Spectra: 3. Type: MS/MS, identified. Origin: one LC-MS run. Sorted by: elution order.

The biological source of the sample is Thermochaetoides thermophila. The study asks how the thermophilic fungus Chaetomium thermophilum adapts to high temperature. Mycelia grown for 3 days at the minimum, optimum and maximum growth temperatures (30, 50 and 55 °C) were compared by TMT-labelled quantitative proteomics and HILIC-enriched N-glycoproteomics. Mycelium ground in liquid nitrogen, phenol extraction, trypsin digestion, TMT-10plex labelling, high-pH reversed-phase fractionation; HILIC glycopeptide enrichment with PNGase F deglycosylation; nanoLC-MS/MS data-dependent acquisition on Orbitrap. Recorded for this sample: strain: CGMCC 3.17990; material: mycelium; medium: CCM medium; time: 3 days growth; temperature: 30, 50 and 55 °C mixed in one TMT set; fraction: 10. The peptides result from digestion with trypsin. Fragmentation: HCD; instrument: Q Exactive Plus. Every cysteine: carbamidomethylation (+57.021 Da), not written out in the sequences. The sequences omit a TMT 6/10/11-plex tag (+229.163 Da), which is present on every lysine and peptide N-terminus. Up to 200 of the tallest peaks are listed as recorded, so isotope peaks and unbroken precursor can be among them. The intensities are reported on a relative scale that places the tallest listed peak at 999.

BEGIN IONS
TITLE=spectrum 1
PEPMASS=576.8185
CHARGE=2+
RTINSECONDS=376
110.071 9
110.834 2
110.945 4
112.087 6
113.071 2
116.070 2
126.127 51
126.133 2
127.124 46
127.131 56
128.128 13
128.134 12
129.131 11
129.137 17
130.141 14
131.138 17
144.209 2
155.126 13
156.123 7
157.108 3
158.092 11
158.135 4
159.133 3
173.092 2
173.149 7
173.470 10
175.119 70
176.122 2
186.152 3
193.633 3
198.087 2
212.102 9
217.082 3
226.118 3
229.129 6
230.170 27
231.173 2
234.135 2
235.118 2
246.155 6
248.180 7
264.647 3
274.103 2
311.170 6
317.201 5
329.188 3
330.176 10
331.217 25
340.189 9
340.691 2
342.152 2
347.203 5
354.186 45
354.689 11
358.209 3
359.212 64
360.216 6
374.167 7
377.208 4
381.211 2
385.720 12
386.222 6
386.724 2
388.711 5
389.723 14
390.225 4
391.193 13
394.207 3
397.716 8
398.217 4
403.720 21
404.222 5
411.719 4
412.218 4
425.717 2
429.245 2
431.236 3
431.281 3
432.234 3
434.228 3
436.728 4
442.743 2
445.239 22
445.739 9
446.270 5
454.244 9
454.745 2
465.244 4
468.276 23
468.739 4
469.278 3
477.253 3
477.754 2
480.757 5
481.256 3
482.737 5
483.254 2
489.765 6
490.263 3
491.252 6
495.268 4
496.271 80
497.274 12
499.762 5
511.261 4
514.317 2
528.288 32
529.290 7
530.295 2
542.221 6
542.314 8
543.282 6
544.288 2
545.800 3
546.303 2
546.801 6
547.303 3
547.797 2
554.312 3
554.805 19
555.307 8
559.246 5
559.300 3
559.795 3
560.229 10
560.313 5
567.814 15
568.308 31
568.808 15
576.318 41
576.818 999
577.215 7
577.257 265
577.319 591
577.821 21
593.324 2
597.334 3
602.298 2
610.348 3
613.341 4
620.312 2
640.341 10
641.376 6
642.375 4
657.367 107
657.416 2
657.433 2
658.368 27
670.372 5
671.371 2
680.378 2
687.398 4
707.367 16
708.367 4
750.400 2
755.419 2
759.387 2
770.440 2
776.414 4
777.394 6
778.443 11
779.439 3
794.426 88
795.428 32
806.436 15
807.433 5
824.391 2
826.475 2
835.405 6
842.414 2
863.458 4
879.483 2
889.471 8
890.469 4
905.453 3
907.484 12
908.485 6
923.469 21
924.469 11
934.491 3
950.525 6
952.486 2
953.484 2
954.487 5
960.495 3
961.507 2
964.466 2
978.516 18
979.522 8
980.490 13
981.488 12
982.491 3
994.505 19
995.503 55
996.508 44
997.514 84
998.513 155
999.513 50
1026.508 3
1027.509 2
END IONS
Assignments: 175.119 = y1, 246.155 = y2, 347.203 = y3, 446.270 = y4, 560.313 = y5, 657.367 = y6, 329.188 = y6^2, 794.426 = y7, 397.716 = y7^2, 359.212 = b1, 496.271 = b2, 593.324 = b3, 707.367 = b4, 354.186 = b4^2, 806.436 = b5, 403.720 = b5^2, 907.484 = b6, 454.244 = b6^2, 978.516 = b7, 489.765 = b7^2, 157.108 = y1-H2O, 158.092 = y1-NH3, 229.129 = y2-NH3, 330.176 = y3-NH3, 429.245 = y4-NH3, 543.282 = y5-NH3, 640.341 = y6-NH3, 776.414 = y7-H2O, 777.394 = y7-NH3, 388.711 = y7-H2O^2, 889.471 = b6-H2O, 445.239 = b6-H2O^2, 480.757 = b7-H2O^2, 331.217 = a1, 468.276 = a2, 778.443 = a5, 879.483 = a6, 950.525 = a7, 567.814 = parent-H2O^2, 568.308 = parent-NH3^2, 576.818 = parent^2, 173.092 = int. TA, 212.102 = int. PN, 235.118 = int. HP, 311.170 = int. PNV, 412.218 = int. PNVT, 483.254 = int. PNVTA, 110.071 = imm. H, 112.087 = imm. R-NH3, 230.170 = tag ion, 126.127 = tag reporter, 126.133 = tag reporter, 127.124 = tag reporter, 127.131 = tag reporter, 128.128 = tag reporter, 128.134 = tag reporter, 129.131 = tag reporter, 129.137 = tag reporter, 130.141 = tag reporter, 131.138 = tag reporter, 176.122 = y1 iso1, 231.173 = tag ion iso1, 354.689 = b4^2 iso1, 360.216 = b1 iso1, 398.217 = y7^2 iso1, 404.222 = b5^2 iso1, 445.739 = b6-H2O^2 iso1, 454.745 = b6^2 iso1, 469.278 = a2 iso1, 481.256 = b7-H2O^2 iso1, 490.263 = b7^2 iso1, 497.274 = b2 iso1, 544.288 = y5-NH3 iso1, 568.808 = parent-NH3^2 iso1, 577.319 = parent^2 iso1, 577.821 = parent^2 iso2, 658.368 = y6 iso1, 708.367 = b4 iso1, 795.428 = y7 iso1, 807.433 = b5 iso1, 890.469 = b6-H2O iso1, 908.485 = b6 iso1, 979.522 = b7 iso1
Putative peptide: EHPNVTAR (confidence 0.99)
Monoisotopic mass: 1151.6250 Da; Share of listed intensity explained: 70%; Measured neutral mass: 1151.622 Da

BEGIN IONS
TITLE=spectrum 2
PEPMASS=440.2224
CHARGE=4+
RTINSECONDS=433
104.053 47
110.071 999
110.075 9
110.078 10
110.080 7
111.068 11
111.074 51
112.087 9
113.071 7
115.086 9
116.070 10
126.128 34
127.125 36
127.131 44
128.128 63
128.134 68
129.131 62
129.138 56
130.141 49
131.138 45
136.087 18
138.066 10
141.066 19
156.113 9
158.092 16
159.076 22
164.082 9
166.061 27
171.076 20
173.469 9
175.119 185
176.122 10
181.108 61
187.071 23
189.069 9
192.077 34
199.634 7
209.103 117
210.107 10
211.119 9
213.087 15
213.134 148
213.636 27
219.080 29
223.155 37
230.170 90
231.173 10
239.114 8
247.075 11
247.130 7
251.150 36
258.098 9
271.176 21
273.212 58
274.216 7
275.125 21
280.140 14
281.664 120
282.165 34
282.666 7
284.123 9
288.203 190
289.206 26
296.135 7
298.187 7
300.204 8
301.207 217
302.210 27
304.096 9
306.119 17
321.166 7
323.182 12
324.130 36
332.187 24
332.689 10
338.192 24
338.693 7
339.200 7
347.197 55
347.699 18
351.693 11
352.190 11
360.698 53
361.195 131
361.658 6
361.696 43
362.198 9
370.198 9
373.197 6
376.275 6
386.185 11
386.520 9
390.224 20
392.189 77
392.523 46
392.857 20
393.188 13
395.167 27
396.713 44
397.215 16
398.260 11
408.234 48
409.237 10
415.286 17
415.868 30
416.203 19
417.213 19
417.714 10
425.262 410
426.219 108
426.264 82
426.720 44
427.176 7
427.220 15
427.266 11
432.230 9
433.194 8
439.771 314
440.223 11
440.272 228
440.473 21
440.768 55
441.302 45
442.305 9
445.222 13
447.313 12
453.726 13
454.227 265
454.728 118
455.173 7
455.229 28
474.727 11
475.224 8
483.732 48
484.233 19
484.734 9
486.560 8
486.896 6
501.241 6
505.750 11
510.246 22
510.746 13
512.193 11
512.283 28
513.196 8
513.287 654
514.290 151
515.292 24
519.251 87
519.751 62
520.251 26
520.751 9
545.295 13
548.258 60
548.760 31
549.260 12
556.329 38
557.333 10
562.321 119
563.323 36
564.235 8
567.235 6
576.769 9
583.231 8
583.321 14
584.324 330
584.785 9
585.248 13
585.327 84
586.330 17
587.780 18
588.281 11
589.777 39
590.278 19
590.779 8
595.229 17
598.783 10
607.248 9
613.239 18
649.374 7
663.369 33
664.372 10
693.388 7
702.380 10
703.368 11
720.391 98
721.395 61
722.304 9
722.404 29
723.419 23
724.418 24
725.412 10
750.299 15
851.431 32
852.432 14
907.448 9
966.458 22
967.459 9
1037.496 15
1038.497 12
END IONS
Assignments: 175.119 = y1, 288.203 = y2, 425.262 = y3, 213.134 = y3^2, 562.321 = y4, 281.664 = y4^2, 663.369 = y5, 332.187 = y5^2, 720.391 = y6, 360.698 = y6^2, 851.431 = y7, 426.219 = y7^2, 966.458 = y8, 483.732 = y8^2, 1037.496 = y9, 519.251 = y9^2, 587.780 = y10^2, 392.189 = y10^3, 415.868 = y11^3, 486.560 = y13^3, 301.207 = b1, 398.260 = b2, 513.287 = b3, 584.324 = b4, 361.195 = b5^2, 396.713 = b6^2, 907.448 = b7, 454.227 = b7^2, 548.258 = b9^2, 598.783 = b10^2, 158.092 = y1-NH3, 271.176 = y2-NH3, 408.234 = y3-NH3, 545.295 = y4-NH3, 323.182 = y5-H2O^2, 702.380 = y6-H2O, 351.693 = y6-H2O^2, 417.213 = y7-H2O^2, 474.727 = y8-H2O^2, 510.246 = y9-H2O^2, 703.368 = b5-H2O, 352.190 = b5-H2O^2, 445.222 = b7-H2O^2, 589.777 = b10-H2O^2, 273.212 = a1, 556.329 = a4, 440.223 = parent^4, 141.066 = int. GT-H2O, 159.076 = int. GT, 181.108 = int. AH-CO, 187.071 = int. DA, 189.069 = int. MG, 209.103 = int. AH, 211.119 = int. TH-CO, 213.087 = int. PD, 219.080 = int. DM-CO, 223.155 = int. HI-CO, 239.114 = int. TH, 247.075 = int. DM, 247.130 = int. HH-CO, 251.150 = int. HI, 275.125 = int. HH, 280.140 = int. AHA, 284.123 = int. PDA, 296.135 = int. GTH, 304.096 = int. DMG, 324.130 = int. DAH, 395.167 = int. DAHA, 427.176 = int. MGTH, 433.194 = int. GTHH, 455.173 = int. HADM, 607.248 = int. PDAHAD, 104.053 = imm. M, 110.071 = imm. H, 112.087 = imm. R-NH3, 230.170 = tag ion, 126.128 = tag reporter, 127.125 = tag reporter, 127.131 = tag reporter, 128.128 = tag reporter, 128.134 = tag reporter, 129.131 = tag reporter, 129.138 = tag reporter, 130.141 = tag reporter, 131.138 = tag reporter, 176.122 = y1 iso1, 210.107 = int. AH iso1, 213.636 = y3^2 iso1, 231.173 = tag ion iso1, 274.216 = a1 iso1, 282.165 = y4^2 iso1, 282.666 = y4^2 iso2, 289.206 = y2 iso1, 302.210 = b1 iso1, 332.689 = y5^2 iso1, 361.696 = b5^2 iso1, 362.198 = b5^2 iso2, 392.523 = y10^3 iso1, 392.857 = y10^3 iso2, 393.188 = y10^3 iso3, 397.215 = b6^2 iso1, 409.237 = y3-NH3 iso1, 416.203 = y11^3 iso1, 417.714 = y7-H2O^2 iso1, 426.264 = y3 iso1, 426.720 = y7^2 iso1, 427.220 = y7^2 iso2, 440.473 = parent^4 iso1, 454.728 = b7^2 iso1, 455.229 = b7^2 iso2, 484.233 = y8^2 iso1, 484.734 = y8^2 iso2, 486.896 = y13^3 iso1, 510.746 = y9-H2O^2 iso1, 514.290 = b3 iso1, 515.292 = b3 iso2, 519.751 = y9^2 iso1, 520.251 = y9^2 iso2, 520.751 = y9^2 iso3, 548.760 = b9^2 iso1, 549.260 = b9^2 iso2, 557.333 = a4 iso1, 563.323 = y4 iso1, 585.327 = b4 iso1, 586.330 = b4 iso2, 588.281 = y10^2 iso1, 590.278 = b10-H2O^2 iso1, 590.779 = b10-H2O^2 iso2, 664.372 = y5 iso1, 721.395 = y6 iso1, 722.404 = y6 iso2, 852.432 = y7 iso1, 967.459 = y8 iso1, 1038.497 = y9 iso1
Putative peptide: APDAHADMGTHHIR (confidence 0.99)
Monoisotopic mass: 1756.8630 Da; Share of listed intensity explained: 83%; Measured neutral mass: 1756.860 Da

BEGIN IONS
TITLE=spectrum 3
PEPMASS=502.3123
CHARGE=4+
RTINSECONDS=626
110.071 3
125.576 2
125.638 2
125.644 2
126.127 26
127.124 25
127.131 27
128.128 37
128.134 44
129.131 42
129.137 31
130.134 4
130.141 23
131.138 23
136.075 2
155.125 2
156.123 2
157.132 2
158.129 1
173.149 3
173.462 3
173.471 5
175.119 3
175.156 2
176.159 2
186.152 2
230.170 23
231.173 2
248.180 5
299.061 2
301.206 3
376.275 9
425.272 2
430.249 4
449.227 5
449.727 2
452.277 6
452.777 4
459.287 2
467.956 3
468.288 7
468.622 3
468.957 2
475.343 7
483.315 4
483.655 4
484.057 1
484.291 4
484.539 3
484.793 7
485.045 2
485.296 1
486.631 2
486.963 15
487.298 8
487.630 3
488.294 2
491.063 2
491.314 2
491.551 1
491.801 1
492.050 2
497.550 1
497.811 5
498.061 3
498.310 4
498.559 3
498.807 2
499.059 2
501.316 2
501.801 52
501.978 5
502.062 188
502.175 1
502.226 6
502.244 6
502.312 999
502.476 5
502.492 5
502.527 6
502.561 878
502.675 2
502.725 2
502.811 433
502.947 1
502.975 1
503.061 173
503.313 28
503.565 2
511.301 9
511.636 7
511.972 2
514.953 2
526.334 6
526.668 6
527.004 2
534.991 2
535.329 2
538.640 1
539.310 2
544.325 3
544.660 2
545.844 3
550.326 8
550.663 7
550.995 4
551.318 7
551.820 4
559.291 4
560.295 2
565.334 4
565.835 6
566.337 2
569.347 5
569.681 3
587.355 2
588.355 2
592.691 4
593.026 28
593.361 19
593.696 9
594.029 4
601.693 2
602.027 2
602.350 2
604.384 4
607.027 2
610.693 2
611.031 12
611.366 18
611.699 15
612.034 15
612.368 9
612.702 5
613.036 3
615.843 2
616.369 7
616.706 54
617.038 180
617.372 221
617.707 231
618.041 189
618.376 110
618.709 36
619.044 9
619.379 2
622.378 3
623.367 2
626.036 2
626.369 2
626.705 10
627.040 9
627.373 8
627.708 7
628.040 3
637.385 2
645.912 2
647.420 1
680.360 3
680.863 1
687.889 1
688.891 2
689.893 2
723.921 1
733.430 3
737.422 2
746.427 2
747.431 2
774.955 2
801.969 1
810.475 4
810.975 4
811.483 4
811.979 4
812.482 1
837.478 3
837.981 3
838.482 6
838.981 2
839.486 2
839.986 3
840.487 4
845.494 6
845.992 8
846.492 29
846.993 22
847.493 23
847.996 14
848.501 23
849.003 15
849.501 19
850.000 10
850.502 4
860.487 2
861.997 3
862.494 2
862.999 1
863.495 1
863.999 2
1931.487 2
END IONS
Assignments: 376.275 = y1, 475.343 = y2, 604.384 = y3, 733.430 = y4, 545.844 = y5^2, 483.315 = y6^3, 526.334 = y7^3, 569.347 = y8^3, 301.206 = b1, 430.249 = b2, 559.291 = b3, 425.272 = b5^3, 468.288 = b6^3, 511.301 = b7^3, 544.325 = b8^3, 587.355 = y3-NH3, 497.811 = parent-H2O^4, 502.312 = parent^4, 230.170 = tag ion, 126.127 = tag reporter, 127.124 = tag reporter, 127.131 = tag reporter, 128.128 = tag reporter, 128.134 = tag reporter, 129.131 = tag reporter, 129.137 = tag reporter, 130.134 = tag reporter, 130.141 = tag reporter, 131.138 = tag reporter, 231.173 = tag ion iso1, 468.622 = b6^3 iso1, 468.957 = b6^3 iso2, 498.061 = parent-H2O^4 iso1, 498.310 = parent-H2O^4 iso2, 498.559 = parent-H2O^4 iso3, 511.636 = b7^3 iso1, 511.972 = b7^3 iso2, 526.668 = y7^3 iso1, 527.004 = y7^3 iso2, 544.660 = b8^3 iso1, 560.295 = b3 iso1, 569.681 = y8^3 iso1
Putative peptide: AEEKKEEVK (confidence 0.90)
Monoisotopic mass: 2005.2231 Da; Share of listed intensity explained: 29%; Measured neutral mass: 2005.220 Da